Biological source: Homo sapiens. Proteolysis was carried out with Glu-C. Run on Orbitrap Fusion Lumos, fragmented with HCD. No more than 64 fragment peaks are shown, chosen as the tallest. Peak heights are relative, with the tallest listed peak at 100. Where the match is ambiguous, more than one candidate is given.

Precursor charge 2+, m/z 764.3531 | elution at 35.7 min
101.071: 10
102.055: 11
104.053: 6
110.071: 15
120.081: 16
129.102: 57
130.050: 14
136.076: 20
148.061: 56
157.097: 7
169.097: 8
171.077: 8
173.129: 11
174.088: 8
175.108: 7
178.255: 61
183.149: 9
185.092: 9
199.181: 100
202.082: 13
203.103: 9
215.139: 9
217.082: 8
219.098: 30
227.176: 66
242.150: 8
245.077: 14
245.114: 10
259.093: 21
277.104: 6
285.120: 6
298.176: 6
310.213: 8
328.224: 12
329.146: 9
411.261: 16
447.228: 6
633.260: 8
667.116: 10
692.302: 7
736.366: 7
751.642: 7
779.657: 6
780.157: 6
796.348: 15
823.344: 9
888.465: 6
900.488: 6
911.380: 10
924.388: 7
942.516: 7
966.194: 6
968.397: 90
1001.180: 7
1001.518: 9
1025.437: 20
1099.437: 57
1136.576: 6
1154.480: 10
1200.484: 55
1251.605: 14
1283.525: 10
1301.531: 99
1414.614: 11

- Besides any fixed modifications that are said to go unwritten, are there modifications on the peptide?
  None to report.

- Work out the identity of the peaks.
    102.055 imm(E)
  104.053 imm(M)
  120.081 imm(F)
  130.050 y1-18
  148.061 y1
  175.108 internal TT-28
  185.092 internal TT-18
  199.181 a2
  203.103 internal TT
  215.139 internal LT
  217.082 internal TD
  227.176 b2
  245.077 internal DE
  259.093 y2-18
  277.104 y2
  310.213 b3-18
  328.224 b3
  411.261 b4-18
  447.228 internal LTTM
  796.348 y6
  888.465 b8
  911.380 y7
  968.397 y8
  1099.437 y9
  1136.576 b10
  1200.484 y10
  1251.605 b11
  1283.525 y11-18
  1301.531 y11
  1414.614 y12

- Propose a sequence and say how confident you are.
  LLTTMGDRFTDEE [very high]

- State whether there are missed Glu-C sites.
  The missed-cleavage count is 1, with no cut after E12.

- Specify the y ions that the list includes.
  y1, y2, y6, y7, y8, y9, y10, y11 and y12.